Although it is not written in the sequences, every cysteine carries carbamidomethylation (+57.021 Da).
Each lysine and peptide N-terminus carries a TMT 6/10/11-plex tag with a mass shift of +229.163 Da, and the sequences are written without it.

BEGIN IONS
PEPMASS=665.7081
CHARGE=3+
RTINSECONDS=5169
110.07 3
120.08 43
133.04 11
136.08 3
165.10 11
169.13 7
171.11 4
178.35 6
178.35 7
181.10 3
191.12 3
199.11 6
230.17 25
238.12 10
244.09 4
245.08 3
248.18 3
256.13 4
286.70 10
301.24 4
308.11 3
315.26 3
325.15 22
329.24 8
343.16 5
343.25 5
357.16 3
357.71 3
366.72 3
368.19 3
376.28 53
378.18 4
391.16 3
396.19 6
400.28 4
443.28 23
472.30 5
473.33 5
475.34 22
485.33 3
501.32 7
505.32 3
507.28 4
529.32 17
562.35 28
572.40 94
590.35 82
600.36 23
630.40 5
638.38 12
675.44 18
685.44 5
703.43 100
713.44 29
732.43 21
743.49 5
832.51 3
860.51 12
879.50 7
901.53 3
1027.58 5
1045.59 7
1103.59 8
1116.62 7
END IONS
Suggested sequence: VNFIPTGSAFCPVK (almost certain)
Chemical formula: C87[13C]8H149N19[15N]2O23S | Precursor error: -2.0 ppm | Explained intensity: 71% | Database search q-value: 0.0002 | Order not fixed by the main ion series: P5-T6, G7-S8
Assigned peaks: 376.28 (y1), 475.34 (y2), 572.40 (y3), 286.70 (y3++), 732.43 (y4), 366.72 (y4++), 879.50 (y5), 329.24 (b1), 443.28 (b2), 590.35 (b3), 703.43 (b4), 901.53 (b6), 1045.59 (b8), 1116.62 (b9), 1027.58 (b8-H2O), 301.24 (a1), 562.35 (a3), 675.44 (a4), 171.11 (int PT-CO), 181.10 (int PT-H2O), 199.11 (int PT), 238.12 (int PTG-H2O), 256.13 (int PTG), 308.11 (int FC), 343.16 (int PTGS), 357.16 (int CPV), 120.08 (imm F), 133.04 (imm C(cam)), 230.17 (whole tag)

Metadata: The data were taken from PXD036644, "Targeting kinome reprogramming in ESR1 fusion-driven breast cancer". Species in the dataset: Homo sapiens and Mus musculus. The sample: material: patient-derived xenograft tumor; clinical group: ER-positive breast cancer; fraction: 05. Enzymatic digestion was performed using trypsin. Instrument: LTQ Orbitrap, HCD.